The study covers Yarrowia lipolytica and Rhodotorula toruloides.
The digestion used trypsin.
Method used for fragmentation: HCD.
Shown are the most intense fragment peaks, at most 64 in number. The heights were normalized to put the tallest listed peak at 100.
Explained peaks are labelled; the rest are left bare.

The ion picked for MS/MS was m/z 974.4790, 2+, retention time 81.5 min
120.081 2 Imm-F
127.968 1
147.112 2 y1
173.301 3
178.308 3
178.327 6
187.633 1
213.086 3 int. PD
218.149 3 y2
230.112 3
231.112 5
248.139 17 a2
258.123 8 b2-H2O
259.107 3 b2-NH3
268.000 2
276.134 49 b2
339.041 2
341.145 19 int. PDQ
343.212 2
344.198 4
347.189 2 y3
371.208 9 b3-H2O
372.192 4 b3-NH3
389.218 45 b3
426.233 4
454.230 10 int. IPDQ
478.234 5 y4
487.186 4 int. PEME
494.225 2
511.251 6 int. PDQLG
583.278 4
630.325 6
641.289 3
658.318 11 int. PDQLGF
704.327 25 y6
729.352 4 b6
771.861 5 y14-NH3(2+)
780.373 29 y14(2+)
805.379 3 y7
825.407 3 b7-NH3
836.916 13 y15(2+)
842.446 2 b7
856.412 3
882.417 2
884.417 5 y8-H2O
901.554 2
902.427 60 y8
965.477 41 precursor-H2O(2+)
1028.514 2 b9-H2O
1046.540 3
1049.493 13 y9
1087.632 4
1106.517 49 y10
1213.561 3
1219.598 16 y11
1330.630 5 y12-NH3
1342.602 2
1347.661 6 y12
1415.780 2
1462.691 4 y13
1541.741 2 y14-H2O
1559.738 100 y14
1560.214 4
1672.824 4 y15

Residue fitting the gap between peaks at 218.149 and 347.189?
A residue mass of 129.043, that of glutamate (E), matches the observed gap of 129.040.

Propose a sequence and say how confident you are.
QFIPDQLGFPTPEMEAK
Reliability: 99%
Other contenders: nothing close

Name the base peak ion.
The ion y14 gives the peak at m/z 1559.738; it corresponds to the last 14 residues (PDQLGFPTPEMEAK), charge 1+.

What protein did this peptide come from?
FGENESH: predicted gene_7.204 protein (FGENESH: predicted gene_7.204, A0A0K3CG96, Rhodotorula toruloides), residues 215 to 231 (other genes whose proteins hold it: 1).

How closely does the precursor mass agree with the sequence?
Computed m/z 974.4797, giving -0.7 ppm error.

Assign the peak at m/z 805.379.
For m/z 805.379, the assignment is y7: the last 7 residues (TPEMEAK), charge 1+.